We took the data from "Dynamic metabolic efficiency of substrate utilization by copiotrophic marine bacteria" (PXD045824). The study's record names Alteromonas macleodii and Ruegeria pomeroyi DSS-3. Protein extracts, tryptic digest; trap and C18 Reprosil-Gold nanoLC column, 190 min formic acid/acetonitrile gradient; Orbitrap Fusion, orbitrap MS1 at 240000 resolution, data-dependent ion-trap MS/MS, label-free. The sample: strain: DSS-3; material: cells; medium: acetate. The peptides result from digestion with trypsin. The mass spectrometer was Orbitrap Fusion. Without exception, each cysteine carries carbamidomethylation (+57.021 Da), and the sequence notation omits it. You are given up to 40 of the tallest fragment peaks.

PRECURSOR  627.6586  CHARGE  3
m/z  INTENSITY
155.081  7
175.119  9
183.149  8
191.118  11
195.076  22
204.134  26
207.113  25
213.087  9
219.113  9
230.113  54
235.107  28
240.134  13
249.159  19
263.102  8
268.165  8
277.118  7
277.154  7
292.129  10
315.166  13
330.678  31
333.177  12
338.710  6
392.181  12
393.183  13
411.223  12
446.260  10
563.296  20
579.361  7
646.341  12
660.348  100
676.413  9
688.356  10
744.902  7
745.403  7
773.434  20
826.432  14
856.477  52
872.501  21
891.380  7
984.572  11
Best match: TQYLDFEKPLAEIEGK
Match probability: 99%
Modified residues: none; Theoretical neutral mass: 1879.9567 Da; Error: -1.5 ppm; Explained intensity: 38%; Bonds covered: 9 of 15; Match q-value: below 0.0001; Organism: Ruegeria pomeroyi; Observed mass: 1879.954 Da; Order not fixed by the main ion series: T1-Q2, D5-E7, P9-L10, A11-E12, G15-K16
Fragment assignments: 204.134 [y2] | 213.087 [b2-NH3] | 230.113 [b2] | 315.166 [y3-H2O] | 333.177 [y3] | 392.181 [internal-YLD] | 411.223 [internal-PLAE] | 446.260 [y4] | 646.341 [y6] | 688.356 [y12++] | 744.902 [y13++] | 745.403 [y13++ isotope] | 826.432 [y14++] | 856.477 [y8] | 984.572 [y9]